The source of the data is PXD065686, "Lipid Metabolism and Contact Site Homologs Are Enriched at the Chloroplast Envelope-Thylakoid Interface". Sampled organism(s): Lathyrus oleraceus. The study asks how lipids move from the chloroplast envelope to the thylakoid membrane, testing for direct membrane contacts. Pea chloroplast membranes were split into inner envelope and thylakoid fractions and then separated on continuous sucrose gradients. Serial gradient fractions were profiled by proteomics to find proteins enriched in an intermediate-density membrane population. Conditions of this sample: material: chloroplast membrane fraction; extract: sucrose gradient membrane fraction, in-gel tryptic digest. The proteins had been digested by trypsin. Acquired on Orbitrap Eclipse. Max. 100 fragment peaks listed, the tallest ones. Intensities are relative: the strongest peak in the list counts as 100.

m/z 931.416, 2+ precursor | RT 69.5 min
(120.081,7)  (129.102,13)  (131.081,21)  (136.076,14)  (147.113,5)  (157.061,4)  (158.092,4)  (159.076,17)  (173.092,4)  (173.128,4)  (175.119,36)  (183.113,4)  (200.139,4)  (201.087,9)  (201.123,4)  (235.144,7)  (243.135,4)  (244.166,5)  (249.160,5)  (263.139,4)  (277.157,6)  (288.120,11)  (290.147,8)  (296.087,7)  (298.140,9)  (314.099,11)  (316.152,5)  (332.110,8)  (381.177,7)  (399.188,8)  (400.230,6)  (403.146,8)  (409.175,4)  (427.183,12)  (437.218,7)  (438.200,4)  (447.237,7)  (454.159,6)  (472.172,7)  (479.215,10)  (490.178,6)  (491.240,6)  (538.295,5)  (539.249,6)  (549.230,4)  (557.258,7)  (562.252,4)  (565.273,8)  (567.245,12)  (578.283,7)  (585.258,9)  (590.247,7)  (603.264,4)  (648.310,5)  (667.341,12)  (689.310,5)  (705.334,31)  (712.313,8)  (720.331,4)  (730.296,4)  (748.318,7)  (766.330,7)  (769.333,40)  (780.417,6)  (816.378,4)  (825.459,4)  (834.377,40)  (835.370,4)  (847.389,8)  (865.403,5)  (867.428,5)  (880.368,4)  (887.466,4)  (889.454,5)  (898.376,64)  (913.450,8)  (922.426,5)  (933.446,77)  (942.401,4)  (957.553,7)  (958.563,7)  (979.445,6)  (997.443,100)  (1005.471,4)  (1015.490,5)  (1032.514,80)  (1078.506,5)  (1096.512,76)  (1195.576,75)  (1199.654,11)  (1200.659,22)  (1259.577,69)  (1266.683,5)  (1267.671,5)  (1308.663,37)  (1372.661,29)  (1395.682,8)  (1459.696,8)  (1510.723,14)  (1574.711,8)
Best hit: SAEN(deam)SLYVVEGM(ox)QFDR (0.99)
Modified residues: deamidation on N4 and oxidation on M12
Elemental formula: C79H120N20O30S
Cleavages seen: 14 of 15
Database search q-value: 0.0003
Precursor neutral mass: 1860.817 Da
Matched peaks: 120.081 imm. F, 131.081 a2, 136.076 imm. Y, 158.092 y1-NH3, 159.076 b2, 173.092 int AE-CO, 173.128 int SL-CO, 175.119 y1, 183.113 int SL-H2O, 201.087 int AE, 201.123 int SL, 235.144 int YV-CO, 249.160 int LY-CO, 263.139 int YV, 277.157 int LY, 288.120 b3, 290.147 y2, 298.140 int N(deam)SL-H2O, 314.099 int EN(deam)S-H2O, 316.152 int N(deam)SL, 332.110 int EN(deam)S, 403.146 b4, 437.218 y3, 472.172 b5-H2O, 479.215 int N(deam)SLY, 490.178 b5, 565.273 y4, 585.258 b6-H2O, 603.264 b6, 648.310 y5-CH4SO, 705.334 y6-CH4SO, 712.313 y5, 748.318 b7-H2O, 766.330 b7, 769.333 y6, 834.377 y7-CH4SO, 847.389 b8-H2O, 865.403 b8, 880.368 y7-H2O, 898.376 y7, 922.426 p-H2O++, 933.446 y8-CH4SO, 979.445 y8-H2O, 997.443 y8, 1032.514 y9-CH4SO, 1078.506 y9-H2O, 1096.512 y9, 1195.576 y10-CH4SO, 1259.577 y10, 1308.663 y11-CH4SO, 1372.661 y11, 1459.696 y12, 1510.723 y13-CH4SO, 1574.711 y13